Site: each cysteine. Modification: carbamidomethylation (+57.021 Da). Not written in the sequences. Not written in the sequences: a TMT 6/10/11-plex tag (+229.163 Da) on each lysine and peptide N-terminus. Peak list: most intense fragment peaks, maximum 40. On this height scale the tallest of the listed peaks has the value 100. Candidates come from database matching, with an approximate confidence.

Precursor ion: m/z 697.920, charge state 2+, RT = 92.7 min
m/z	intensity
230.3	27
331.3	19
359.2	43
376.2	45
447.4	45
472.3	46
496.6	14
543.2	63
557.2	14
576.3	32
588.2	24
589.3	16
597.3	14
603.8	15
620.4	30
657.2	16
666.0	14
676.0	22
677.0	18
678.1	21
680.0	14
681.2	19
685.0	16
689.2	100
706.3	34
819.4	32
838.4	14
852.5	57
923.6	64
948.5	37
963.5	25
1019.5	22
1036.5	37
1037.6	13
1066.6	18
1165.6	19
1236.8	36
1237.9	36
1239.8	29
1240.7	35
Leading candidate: EIAYLEAK
Match confidence: 99%
Mods: only the fixed ones
Formula: C59[13C]8H109N11[15N]2O18
Explained intensity: 58%
From protein: LicD/FKTN/FKRP nucleotidyltransferase domain-containing protein (PAPYR_8571, A0ABQ8UG19)
Species: Paratrimastix pyriformis
Observed mass: 1393.825 Da
Matched peaks:
mz,ion
376.2,y1+
447.4,y2+
576.3,y3+
852.5,y5+
923.6,y6+
1036.5,y7+
359.2,b1+
472.3,b2+
543.2,b3+
706.3,b4+
819.4,b5+
948.5,b6+
1019.5,b7+
331.3,a1+
689.2,p-H2O++
1037.6,y7+ isotope

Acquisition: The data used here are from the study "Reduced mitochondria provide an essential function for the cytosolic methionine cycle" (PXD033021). The sample derives from Paratrimastix pyriformis. Conditions of this sample: material: cells; tmt channels: differential centrifugation subcellular fractions (LOPIT). Protease for the digest: trypsin. Spectra were recorded on Orbitrap Fusion using CID fragmentation. Expect fragment mass errors of up to 0.5 m/z.